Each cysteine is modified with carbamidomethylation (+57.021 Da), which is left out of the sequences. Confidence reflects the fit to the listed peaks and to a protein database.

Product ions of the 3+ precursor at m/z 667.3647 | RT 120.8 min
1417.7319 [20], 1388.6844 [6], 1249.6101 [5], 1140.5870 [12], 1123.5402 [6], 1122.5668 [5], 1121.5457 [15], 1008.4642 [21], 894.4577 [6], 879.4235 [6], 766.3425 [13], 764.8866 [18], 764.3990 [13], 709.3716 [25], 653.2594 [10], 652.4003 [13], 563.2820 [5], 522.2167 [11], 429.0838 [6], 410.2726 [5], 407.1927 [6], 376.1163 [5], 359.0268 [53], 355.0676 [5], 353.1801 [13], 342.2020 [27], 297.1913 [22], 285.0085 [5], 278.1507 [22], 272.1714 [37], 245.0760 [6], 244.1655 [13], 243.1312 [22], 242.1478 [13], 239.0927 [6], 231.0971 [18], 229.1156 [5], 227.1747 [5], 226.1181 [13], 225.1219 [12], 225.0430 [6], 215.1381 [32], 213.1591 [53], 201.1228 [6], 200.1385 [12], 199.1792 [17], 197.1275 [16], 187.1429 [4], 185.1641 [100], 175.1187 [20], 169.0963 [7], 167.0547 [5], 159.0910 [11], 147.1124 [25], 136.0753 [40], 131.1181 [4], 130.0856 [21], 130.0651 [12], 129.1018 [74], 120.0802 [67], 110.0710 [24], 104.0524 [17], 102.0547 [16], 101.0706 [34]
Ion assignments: a_2 185.16; y_1-H2O 129.10; b_2 213.16; imm(Q) 101.07; b_3 342.20; y_1 147.11; y_12^2 709.37; y_2 278.15; internal-PAK 297.19; y_1-NH3 130.09; y_8 1008.46; y_12 1417.73; y_13-NH3^2 764.89; imm(M) 104.05; imm(E) 102.05; y_9 1121.55; y_6 766.34; internal-PAKLEL 652.40; y_13-H2O^2 764.40; y_4 522.22; y_5 653.26; y_7 879.42; y_3 407.19; y_15^2 894.46; internal-MDE 376.12; internal-PAKL 410.27
Proposed sequence: VLELQPAKLELIMDEMK
Est. probability: 99%
Alternatives: none
Mods: none; Chemical formula: C89H154N20O27S2; Theoretical neutral mass: 1999.0734 Da; Bond coverage: 12 of 16; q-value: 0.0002; Residues the ladder does not order: V1-L2, L4-Q5, P6-K8

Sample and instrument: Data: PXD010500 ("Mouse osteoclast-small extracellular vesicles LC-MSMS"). organism=Mus musculus. Cleaved with trypsin. Tandem mass spectra were obtained on Q Exactive.